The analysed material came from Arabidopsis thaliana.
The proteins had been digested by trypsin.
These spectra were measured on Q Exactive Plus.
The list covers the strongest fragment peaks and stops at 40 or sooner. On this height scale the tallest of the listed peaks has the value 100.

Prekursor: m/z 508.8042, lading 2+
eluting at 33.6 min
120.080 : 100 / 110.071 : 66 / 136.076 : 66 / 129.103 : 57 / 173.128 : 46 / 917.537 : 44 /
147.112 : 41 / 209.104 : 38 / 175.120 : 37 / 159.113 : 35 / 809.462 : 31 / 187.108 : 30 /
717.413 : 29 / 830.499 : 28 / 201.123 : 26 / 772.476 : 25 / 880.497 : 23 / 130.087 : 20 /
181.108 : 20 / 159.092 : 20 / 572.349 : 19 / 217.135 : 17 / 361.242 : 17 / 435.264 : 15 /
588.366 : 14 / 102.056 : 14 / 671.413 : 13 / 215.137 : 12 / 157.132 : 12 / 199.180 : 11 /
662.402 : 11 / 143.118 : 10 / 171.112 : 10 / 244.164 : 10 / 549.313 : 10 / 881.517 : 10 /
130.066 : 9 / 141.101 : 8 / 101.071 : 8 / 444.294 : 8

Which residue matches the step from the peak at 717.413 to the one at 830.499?
Peak-to-peak difference 113.086; matches leucine or isoleucine (L/I), residue mass 113.084.

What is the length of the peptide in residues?
9 residues long.

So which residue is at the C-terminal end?
It is lysine (K).

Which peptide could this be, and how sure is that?
  VSLENITLK (secure, 98%)

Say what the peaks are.
| m/z | ion |
|---|---|
| 147.112 | y1 |
| 361.242 | y3 |
| 588.366 | y5 |
| 717.413 | y6 |
| 830.499 | y7 |
| 917.537 | y8 |
| 187.108 | b2 |
| 129.103 | y1-H2O |
| 130.087 | y1-NH3 |
| 159.113 | a2 |
| 102.056 | imm(E) |